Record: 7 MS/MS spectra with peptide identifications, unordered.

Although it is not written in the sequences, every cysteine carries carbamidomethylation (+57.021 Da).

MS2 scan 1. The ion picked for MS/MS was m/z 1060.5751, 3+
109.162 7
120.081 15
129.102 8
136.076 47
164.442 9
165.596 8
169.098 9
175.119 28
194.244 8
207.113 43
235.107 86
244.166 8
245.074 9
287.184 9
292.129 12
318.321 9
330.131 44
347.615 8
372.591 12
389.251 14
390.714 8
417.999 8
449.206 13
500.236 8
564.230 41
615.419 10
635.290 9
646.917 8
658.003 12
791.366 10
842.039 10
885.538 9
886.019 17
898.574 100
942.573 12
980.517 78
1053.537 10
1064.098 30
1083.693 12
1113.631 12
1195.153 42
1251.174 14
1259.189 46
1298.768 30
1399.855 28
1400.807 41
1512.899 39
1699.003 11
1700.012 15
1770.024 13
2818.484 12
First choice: YAVDDVQYVDEIASVLTSQKPSVLLTLRG [fairly confident]
Fragment matches: {"136.076": "imm(Y)", "207.113": "a2", "235.107": "b2", "245.074": "int. DE", "292.129": "int. QY", "330.131": "int. VDD", "449.206": "b4", "564.230": "b5", "791.366": "b7", "885.538": "y17^2", "1064.098": "y20^2", "1083.693": "y10", "1113.631": "y21^2", "1195.153": "y22^2", "1259.189": "y23^2", "1298.768": "y12", "1512.899": "y14", "1699.003": "y16", "1700.012": "y16+i", "1770.024": "y17", "2818.484": "b26-17"}

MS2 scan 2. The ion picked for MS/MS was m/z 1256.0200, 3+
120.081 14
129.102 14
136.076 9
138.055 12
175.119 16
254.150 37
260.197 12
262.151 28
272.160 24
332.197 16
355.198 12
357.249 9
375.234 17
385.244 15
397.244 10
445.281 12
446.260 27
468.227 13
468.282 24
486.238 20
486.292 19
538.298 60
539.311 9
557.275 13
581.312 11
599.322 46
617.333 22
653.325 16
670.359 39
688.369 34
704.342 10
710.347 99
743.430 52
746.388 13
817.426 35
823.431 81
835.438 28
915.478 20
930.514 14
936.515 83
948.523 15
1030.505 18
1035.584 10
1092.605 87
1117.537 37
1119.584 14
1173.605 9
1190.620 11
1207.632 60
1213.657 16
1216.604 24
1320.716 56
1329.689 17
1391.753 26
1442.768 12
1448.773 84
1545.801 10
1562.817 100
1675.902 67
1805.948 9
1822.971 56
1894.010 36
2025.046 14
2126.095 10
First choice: APRTFTLLDPKASLLTM[Oxidation]AFLNGALDGVILGDYLSR [fairly confident]
Fragment matches: {"120.081": "imm(F)", "136.076": "imm(Y)", "175.119": "y1", "254.150": "int. ASL-18", "262.151": "y2", "272.160": "int. ASL", "332.197": "int. AFL", "375.234": "y3", "385.244": "int. ASLL", "538.298": "y4", "653.325": "y5", "710.347": "y6", "823.431": "y7", "936.515": "y8", "1035.584": "y9", "1092.605": "y10", "1119.584": "y21-17^2", "1207.632": "y11", "1320.716": "y12", "1391.753": "y13", "1448.773": "y14", "1545.801": "y15-17", "1562.817": "y15", "1675.902": "y16", "1805.948": "y17-17", "1822.971": "y17", "1894.010": "y18"}

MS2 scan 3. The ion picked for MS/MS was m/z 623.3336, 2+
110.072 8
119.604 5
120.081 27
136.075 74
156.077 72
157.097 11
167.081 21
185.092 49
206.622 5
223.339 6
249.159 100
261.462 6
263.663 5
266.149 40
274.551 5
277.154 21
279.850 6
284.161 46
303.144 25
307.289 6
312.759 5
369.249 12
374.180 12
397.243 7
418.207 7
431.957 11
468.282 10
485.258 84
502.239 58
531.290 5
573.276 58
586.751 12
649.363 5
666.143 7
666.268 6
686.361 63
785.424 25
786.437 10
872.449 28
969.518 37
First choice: YLPSVIAGAAFH [confident]
Fragment matches: {"110.072": "imm(H)", "120.081": "imm(F)", "136.075": "imm(Y)", "156.077": "y1", "157.097": "int. PS-28", "167.081": "int. PS-18", "185.092": "int. PS", "249.159": "a2", "266.149": "int. PSV-18", "277.154": "b2", "284.161": "int. PSV", "303.144": "y2", "374.180": "y3", "397.243": "int. LPSV", "468.282": "int. PSVIA", "485.258": "y10^2", "502.239": "y5", "573.276": "y6", "686.361": "y7", "785.424": "y8", "872.449": "y9", "969.518": "y10"}

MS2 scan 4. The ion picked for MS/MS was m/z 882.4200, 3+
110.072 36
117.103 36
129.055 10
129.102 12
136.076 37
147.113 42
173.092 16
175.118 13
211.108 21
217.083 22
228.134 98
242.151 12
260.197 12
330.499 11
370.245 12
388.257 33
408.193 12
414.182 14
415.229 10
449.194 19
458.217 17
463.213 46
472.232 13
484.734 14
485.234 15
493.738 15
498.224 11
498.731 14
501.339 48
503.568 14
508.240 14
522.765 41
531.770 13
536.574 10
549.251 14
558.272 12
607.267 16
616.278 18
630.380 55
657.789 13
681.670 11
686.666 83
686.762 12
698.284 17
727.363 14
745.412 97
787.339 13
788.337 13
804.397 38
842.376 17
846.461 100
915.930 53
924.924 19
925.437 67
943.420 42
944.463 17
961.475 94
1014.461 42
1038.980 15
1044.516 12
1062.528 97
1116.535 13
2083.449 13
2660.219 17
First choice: FM[Oxidation]FKVQAQHDYTATDTDELQLK [fairly confident]
Fragment matches: {"110.072": "imm(H)", "129.102": "y1-18", "136.076": "imm(Y)", "147.113": "y1", "173.092": "int. TA", "217.083": "int. TD", "228.134": "int. VQ", "242.151": "int. LQ", "260.197": "y2", "370.245": "y3-18", "388.257": "y3", "414.182": "a3", "472.232": "y8-18^2", "501.339": "y4", "522.765": "y9-18^2", "531.770": "y9^2", "558.272": "b9-18^2", "616.278": "b10-17^2", "630.380": "y5", "745.412": "y6", "846.461": "y7", "915.930": "y16-18^2", "924.924": "y16^2", "944.463": "y8-17", "961.475": "y8", "1044.516": "y9-18", "1062.528": "y9", "1116.535": "b9-17"}

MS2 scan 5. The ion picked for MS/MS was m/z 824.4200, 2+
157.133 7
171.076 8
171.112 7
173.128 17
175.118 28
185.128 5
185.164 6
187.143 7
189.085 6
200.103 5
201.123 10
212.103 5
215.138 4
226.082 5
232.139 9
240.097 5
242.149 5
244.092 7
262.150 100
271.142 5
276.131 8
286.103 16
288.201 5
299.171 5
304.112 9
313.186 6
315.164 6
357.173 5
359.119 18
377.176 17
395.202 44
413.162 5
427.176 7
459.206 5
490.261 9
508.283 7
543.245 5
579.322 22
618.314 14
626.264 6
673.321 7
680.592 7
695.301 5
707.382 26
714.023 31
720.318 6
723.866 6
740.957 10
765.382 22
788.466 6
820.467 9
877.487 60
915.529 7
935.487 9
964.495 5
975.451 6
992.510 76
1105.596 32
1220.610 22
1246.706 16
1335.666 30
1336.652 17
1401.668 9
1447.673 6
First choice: LAQDDIDGIQAIYGR [confident]
Fragment matches: {"157.133": "a2", "171.112": "int. GI", "175.118": "y1", "185.128": "b2", "200.103": "int. AQ", "232.139": "y2", "242.149": "int. IQ", "244.092": "int. QD", "299.171": "int. GIQ", "313.186": "b3", "359.119": "int. QDD", "395.202": "y3", "508.283": "y4", "543.245": "b5", "579.322": "y5", "707.382": "y6", "820.467": "y7", "877.487": "y8", "992.510": "y9", "1105.596": "y10", "1220.610": "y11", "1335.666": "y12"}

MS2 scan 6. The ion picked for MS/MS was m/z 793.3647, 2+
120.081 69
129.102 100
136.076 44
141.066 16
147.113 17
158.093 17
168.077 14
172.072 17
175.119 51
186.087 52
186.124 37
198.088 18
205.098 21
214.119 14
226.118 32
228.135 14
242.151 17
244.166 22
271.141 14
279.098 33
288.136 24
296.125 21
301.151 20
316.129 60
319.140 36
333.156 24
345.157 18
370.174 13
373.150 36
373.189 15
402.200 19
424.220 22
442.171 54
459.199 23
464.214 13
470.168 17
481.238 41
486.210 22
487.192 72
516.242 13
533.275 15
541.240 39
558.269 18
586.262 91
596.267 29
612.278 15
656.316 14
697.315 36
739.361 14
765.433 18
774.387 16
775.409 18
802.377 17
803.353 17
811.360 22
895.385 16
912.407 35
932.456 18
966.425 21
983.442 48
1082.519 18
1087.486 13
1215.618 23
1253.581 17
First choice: QGFGNVATNTDGKNY [confident]
Fragment matches: {"120.081": "imm(F)", "136.076": "imm(Y)", "158.093": "a2", "168.077": "b2-18", "172.072": "int. GN", "186.087": "b2", "186.124": "int. GK", "205.098": "int. GF", "214.119": "int. NV", "271.141": "int. GNV", "279.098": "y2-17", "296.125": "y2", "301.151": "int. DGK", "316.129": "b3-17", "319.140": "int. FGN", "333.156": "b3", "373.150": "b4-17", "402.200": "int. TDGK", "424.220": "y3", "464.214": "y4-17", "481.238": "y4", "486.210": "b5-18", "487.192": "b5-17", "586.262": "b6-17", "596.267": "y5", "656.316": "b7-18", "697.315": "y6", "811.360": "y7", "895.385": "y8-17", "912.407": "y8", "966.425": "y9-17", "983.442": "y9", "1082.519": "y10", "1087.486": "b11-18", "1253.581": "y12"}

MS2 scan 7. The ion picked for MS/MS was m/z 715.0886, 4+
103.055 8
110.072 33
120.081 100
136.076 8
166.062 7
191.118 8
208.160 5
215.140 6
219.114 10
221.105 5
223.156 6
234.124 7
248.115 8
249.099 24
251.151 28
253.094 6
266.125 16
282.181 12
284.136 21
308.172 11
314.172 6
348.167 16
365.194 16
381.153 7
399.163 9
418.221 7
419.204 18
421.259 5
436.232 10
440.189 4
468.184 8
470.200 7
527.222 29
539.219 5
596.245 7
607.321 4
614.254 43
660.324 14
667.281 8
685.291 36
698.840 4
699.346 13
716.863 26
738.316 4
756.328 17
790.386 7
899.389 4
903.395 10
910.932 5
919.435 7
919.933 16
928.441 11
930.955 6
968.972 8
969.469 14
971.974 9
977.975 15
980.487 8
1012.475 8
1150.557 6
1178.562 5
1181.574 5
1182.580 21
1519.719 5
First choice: QHVAPVTSVEWHPQDSGVFAASGADHQ [fairly confident]
Fragment matches: {"110.072": "imm(H)", "120.081": "imm(F)", "191.118": "int. FA-28", "219.114": "int. FA", "248.115": "b2-18", "249.099": "b2-17", "253.094": "int. DH", "266.125": "b2", "284.136": "y2", "308.172": "int. HVA", "348.167": "b3-17", "365.194": "b3", "381.153": "y3-18", "399.163": "y3", "418.221": "b4-18", "419.204": "b4-17", "436.232": "b4", "470.200": "y4", "527.222": "y5", "596.245": "y6-18", "614.254": "y6", "667.281": "y7-18", "685.291": "y7", "738.316": "y8-18", "756.328": "y8", "790.386": "b14-17^2", "903.395": "y9", "919.435": "b17-18^2", "919.933": "b17-17^2", "928.441": "b17^2", "968.972": "b18-18^2", "969.469": "b18-17^2", "977.975": "b18^2"}

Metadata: Origin (species): Homo sapiens. The spectra were recorded with HCD fragmentation.